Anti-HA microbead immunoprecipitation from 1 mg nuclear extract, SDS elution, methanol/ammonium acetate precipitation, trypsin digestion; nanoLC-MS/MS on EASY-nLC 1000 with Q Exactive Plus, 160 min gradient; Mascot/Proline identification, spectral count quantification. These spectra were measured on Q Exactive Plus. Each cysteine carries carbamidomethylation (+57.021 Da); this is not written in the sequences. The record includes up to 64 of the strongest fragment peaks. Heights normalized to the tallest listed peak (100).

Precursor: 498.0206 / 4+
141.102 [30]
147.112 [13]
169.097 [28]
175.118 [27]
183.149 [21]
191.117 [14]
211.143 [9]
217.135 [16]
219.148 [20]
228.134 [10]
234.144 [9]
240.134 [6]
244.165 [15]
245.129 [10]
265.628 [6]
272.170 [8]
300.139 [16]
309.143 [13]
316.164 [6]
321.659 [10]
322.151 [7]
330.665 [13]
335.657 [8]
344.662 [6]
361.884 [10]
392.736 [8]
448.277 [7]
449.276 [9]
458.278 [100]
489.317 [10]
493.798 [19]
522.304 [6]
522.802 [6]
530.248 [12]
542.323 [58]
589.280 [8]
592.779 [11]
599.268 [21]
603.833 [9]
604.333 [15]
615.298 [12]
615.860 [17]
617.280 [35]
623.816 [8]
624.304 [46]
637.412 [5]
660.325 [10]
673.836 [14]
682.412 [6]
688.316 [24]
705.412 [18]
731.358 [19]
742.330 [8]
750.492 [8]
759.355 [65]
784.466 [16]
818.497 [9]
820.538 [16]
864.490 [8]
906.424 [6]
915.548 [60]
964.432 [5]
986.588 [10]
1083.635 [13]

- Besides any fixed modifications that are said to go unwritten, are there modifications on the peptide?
  No, nothing to report.

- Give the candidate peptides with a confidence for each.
  CRVNSAAFPAPIEKTISK
Estimated confidence: high

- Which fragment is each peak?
  int(PA-CO) = 141.102, y1 = 147.112, int(PA) = 169.097, int(PI-CO) = 183.149, int(PI) = 211.143, int(FP-CO) = 217.135, y2 = 234.144, int(FP) = 245.129, b4 2+ = 265.628, b5-H2O 2+ = 300.139, b5 2+ = 309.143, int(AFP) = 316.164, b6-H2O 2+ = 335.657, b6 2+ = 344.662, y10 3+ = 361.884, y4 = 448.277, y8-H2O 2+ = 449.276, y8 2+ = 458.278, y9 2+ = 493.798, b4 = 530.248, y10 2+ = 542.323, a5 = 589.280, b5-H2O = 599.268, y11 2+ = 615.860, b5 = 617.280, a6 = 660.325, int(PIEKTI) = 682.412, b6 = 688.316, y6 = 705.412, a7 = 731.358, b7-NH3 = 742.330, b7 = 759.355, y7 = 818.497, b8 = 906.424, y8 = 915.548, y9 = 986.588, y10 = 1083.635

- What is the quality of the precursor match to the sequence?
  Calculated m/z 498.0201 implies an error of +1.0 ppm.